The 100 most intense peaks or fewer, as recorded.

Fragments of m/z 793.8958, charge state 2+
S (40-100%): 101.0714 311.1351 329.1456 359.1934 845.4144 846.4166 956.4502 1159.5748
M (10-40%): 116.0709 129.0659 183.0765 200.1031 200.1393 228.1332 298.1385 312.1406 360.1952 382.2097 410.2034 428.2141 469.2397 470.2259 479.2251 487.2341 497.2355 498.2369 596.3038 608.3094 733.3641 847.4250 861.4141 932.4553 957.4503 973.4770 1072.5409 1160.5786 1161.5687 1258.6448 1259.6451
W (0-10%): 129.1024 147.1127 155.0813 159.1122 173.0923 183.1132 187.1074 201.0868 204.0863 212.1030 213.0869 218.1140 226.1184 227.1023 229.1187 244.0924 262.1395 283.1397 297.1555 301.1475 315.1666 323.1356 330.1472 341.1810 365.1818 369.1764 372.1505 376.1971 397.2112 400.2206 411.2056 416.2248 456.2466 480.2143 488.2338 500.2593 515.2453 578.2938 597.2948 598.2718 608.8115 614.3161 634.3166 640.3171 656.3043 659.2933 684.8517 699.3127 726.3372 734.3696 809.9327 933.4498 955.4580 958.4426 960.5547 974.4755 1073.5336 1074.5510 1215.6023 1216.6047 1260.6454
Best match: EAQVSVQPNFQPDK, probability 0.99
Calculated mass: 1585.7736 Da
Precursor error: +2.1 ppm
Bond coverage: 10 of 13
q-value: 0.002
Identified fragments: {"101.0714": "Imm-Q", "129.1024": "y1-H2O", "147.1127": "y1", "159.1122": "internal VS-CO", "173.0923": "a2", "183.0765": "b2-H2O", "187.1074": "internal VS", "200.1031": "internal AQ", "200.1393": "internal QV-CO", "201.0868": "b2", "212.1030": "internal PN", "213.0869": "internal PD", "226.1184": "internal QP", "228.1332": "internal QV", "262.1395": "y2", "297.1555": "internal QVS-H2O", "301.1475": "a3", "311.1351": "b3-H2O", "312.1406": "b3-H2O isotope", "315.1666": "internal QVS", "329.1456": "b3", "330.1472": "b3 isotope", "341.1810": "y3-H2O", "359.1934": "y3", "360.1952": "y3 isotope", "400.2206": "a4", "410.2034": "b4-H2O", "411.2056": "b4-H2O isotope", "428.2141": "b4", "469.2397": "y4-H2O", "470.2259": "y4-NH3", "497.2355": "b5-H2O", "498.2369": "b5-H2O isotope", "515.2453": "b5", "596.3038": "b6-H2O", "614.3161": "b6", "634.3166": "y5", "684.8517": "y12-H2O++", "699.3127": "internal PNFQPD", "845.4144": "y7", "846.4166": "y7 isotope", "847.4250": "y7 2nd isotope", "955.4580": "y8-H2O", "956.4502": "y8-NH3", "957.4503": "y8-NH3 isotope", "973.4770": "y8", "974.4755": "y8 isotope", "1072.5409": "y9", "1159.5748": "y10", "1160.5786": "y10 isotope", "1258.6448": "y11", "1259.6451": "y11 isotope", "1260.6454": "y11 2nd isotope"}

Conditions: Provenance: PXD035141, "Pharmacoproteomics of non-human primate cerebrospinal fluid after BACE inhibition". The biological material was derived from Macaca mulatta. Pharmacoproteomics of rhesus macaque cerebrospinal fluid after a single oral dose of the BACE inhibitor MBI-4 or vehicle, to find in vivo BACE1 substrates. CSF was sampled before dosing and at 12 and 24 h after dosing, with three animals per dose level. The sample: material: cerebrospinal fluid. Proteins were proteolysed with trypsin. Spectra were recorded on Q Exactive using HCD fragmentation.